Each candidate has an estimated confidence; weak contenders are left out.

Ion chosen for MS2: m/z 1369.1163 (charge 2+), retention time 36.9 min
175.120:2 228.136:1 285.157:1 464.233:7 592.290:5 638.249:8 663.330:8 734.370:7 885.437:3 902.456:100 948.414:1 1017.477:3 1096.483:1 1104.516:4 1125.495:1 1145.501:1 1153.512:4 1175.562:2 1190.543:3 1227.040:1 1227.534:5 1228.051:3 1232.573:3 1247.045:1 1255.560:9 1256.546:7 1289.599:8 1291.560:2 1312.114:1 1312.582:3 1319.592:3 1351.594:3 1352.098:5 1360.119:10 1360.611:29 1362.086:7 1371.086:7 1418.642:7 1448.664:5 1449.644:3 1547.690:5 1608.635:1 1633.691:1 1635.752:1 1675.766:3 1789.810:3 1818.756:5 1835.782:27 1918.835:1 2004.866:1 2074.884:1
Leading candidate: NLGFGGGSEENKEEGGASDPAAAQGMTR (99%)
Modified residues: none | Intensity explained: 82% | Protein: Complexin-4 (CPLX4, Q7Z7G2) | Protein positions: 15-42 | Organism: Homo sapiens | Neutral mass: 2736.218 Da
Assigned peaks: 175.120 = y1, 464.233 = y4, 592.290 = y5, 663.330 = y6, 734.370 = y7, 902.456 = y9, 1017.477 = y10, 1104.516 = y11, 1175.562 = y12, 1232.573 = y13, 1289.599 = y14, 1418.642 = y15, 1547.690 = y16, 1675.766 = y17, 1789.810 = y18, 1918.835 = y19, 1096.483 = y22++, 1153.512 = y24++, 1227.040 = y25++, 1255.560 = y26++, 1312.114 = y27++, 228.136 = b2, 285.157 = b3, 948.414 = b10, 1190.543 = b12, 1319.592 = b13, 1448.664 = b14, 1633.691 = b17, 1835.782 = b19, 2074.884 = b22, 885.437 = y9-NH3, 1247.045 = y26-NH3++, 1818.756 = b19-NH3, 1360.119 = precursor-H2O++, 1360.611 = precursor-NH3++

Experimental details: Taxonomy: Homo sapiens. Digestion: trypsin. Fragmentation type: HCD.